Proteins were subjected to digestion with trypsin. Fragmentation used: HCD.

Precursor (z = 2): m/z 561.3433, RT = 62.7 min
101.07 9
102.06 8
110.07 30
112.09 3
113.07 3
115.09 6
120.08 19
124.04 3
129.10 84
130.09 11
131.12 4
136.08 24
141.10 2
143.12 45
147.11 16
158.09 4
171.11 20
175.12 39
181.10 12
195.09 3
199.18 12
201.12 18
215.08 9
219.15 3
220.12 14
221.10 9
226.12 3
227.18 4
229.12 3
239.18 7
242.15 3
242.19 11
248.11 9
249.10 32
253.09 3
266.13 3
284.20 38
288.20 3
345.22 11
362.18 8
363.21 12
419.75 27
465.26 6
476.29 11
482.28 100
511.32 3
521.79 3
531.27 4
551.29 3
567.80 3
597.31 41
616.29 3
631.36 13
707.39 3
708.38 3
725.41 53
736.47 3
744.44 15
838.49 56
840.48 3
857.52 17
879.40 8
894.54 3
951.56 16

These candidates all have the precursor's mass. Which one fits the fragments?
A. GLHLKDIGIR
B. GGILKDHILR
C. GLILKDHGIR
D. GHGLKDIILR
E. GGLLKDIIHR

C, peptide GLILKDHGIR. Matches among the b and y ions: 6 for A, 3 for B, 13 for C, 3 for D and 2 for E.

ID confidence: 0.99
What each peak is:
m/z 175.12: y1+
m/z 288.20: y2+
m/z 345.22: y3+
m/z 482.28: y4+
m/z 597.31: y5+
m/z 725.41: y6+
m/z 363.21: y6++
m/z 838.49: y7+
m/z 419.75: y7++
m/z 951.56: y8+
m/z 476.29: y8++
m/z 171.11: b2+
m/z 284.20: b3+
m/z 158.09: y1-NH3+
m/z 465.26: y4-NH3+
m/z 707.39: y6-H2O+
m/z 708.38: y6-NH3+
m/z 143.12: a2+
m/z 195.09: internal-HG
m/z 199.18: internal-LI-CO
m/z 227.18: internal-LI
m/z 242.19: internal-LK
m/z 253.09: internal-DH
m/z 110.07: Imm-H
m/z 112.09: Imm-R-NH3